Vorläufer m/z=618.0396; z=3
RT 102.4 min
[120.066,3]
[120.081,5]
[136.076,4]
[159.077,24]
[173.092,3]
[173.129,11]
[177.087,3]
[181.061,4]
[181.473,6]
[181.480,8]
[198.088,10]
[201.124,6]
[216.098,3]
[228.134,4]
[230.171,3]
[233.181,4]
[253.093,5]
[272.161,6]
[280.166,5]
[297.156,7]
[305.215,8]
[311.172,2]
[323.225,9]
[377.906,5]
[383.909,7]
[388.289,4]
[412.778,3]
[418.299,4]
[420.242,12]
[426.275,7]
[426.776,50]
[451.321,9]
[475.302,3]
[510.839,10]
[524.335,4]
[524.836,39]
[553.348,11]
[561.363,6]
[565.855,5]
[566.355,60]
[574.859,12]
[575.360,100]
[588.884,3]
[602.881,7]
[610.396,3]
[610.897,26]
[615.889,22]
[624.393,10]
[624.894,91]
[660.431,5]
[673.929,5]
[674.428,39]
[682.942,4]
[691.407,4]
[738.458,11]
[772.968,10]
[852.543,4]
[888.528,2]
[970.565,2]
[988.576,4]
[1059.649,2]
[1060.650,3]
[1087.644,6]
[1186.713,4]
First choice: (+304.21)-DK(+304.21)PVTVVQSIGT
Confidence: very high
Modifications: a TMTpro tag on the N-terminus and a TMTpro tag on K2; Formula: C70[13C]14H144N16[15N]4O25; Calculated monoisotopic mass: 1851.0963 Da; Measured neutral mass: 1851.097 Da; Cleavage: one end was not made by the enzyme
Peak identities:
120.066	y1
159.077	y2-H2O
173.129	VT-CO internal
177.087	y2
198.088	QS-H2O internal
201.124	VT internal
216.098	QS internal
228.134	VQ internal
272.161	y3-H2O
305.215	cleaved tag
420.242	b1
426.776	b2^2+
475.302	b3^2+
524.836	b4^2+
566.355	b5-H2O^2+
575.360	b5^2+
615.889	b6-H2O^2+
624.894	b6^2+
674.428	b7^2+
738.458	b8^2+
772.968	b9-H2O^2+
852.543	b2

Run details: Species listed for the study: Homo sapiens and Mus musculus. Recorded for this sample: run type: fraction series; material: hippocampus; tmt channels: wild type and Crbn knockout mice (4 each); fraction: 7. Proteolysis: trypsin. The peptide ions were fragmented by HCD; the mass spectrometer was Orbitrap Eclipse.